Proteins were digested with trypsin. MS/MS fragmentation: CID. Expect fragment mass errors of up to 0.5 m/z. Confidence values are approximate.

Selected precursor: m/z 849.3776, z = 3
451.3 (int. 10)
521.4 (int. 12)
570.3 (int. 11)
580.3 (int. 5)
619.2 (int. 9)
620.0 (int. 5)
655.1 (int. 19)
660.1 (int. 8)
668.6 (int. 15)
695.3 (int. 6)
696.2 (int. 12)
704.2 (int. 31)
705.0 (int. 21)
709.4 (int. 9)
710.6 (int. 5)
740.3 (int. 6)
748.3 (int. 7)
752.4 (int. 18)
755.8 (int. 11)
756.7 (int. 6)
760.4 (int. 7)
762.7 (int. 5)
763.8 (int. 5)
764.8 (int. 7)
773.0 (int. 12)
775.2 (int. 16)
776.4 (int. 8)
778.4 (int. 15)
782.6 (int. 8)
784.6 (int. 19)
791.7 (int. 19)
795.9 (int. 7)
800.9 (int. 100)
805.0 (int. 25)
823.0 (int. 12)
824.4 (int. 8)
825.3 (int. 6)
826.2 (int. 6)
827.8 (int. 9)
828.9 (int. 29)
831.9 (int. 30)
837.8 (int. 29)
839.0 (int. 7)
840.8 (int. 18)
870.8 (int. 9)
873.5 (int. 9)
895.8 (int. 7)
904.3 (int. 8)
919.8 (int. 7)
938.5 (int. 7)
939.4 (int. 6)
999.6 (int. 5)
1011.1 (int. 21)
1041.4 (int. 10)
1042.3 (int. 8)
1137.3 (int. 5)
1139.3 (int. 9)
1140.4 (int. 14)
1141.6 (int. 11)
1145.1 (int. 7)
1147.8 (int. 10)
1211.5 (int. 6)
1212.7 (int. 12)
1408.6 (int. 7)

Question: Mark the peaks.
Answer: y(1) +K[TMTpro] 451.3, y(2) +E 580.3, y(3) +E 709.4, y(4) +D 824.4, y(5) +N 938.5, y(7) +SD 1140.4, y(8) +A 1211.5, y(11)++ +HPV 773.0, y(12)++ +E 837.8, b(5) 873.5, b(7) +EH 1139.3, b(9)++ +PV 668.6, b(12)++ +ASD 805.0, b(4)-H2O 740.3, b(5)-H3PO4 775.2, b(6)-H3PO4 904.3, b(7)-H3PO4 1041.4, b(7)-H3PO4++ 521.4, b(10)-H3PO4++ 655.1, b(12)-H3PO4++ 755.8, b(12)-H2O++ 795.9, b(14)-H3PO4++ 870.8, b(16)-H3PO4++ 999.6, b(9)-H3PO4++ or b(8)++ 619.2, y(10)++ or b(10)++ 704.2, b(5)-H3PO4 isotope 776.4, b(7)-H3PO4 isotope 1042.3

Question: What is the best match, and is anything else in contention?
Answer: [TMTpro]-GNS[Phospho]DDEHPVASDNDEEK[TMTpro]
Assignment confidence: almost certain, 99%

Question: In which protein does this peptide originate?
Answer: RNA polymerase-associated protein LEO1 (Leo1, Q5XJE5), residues 211 to 227.

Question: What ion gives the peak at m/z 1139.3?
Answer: m/z 1139.3 is assigned as b(7), that is, the first 7 residues (GNSDDEH), charge 1+.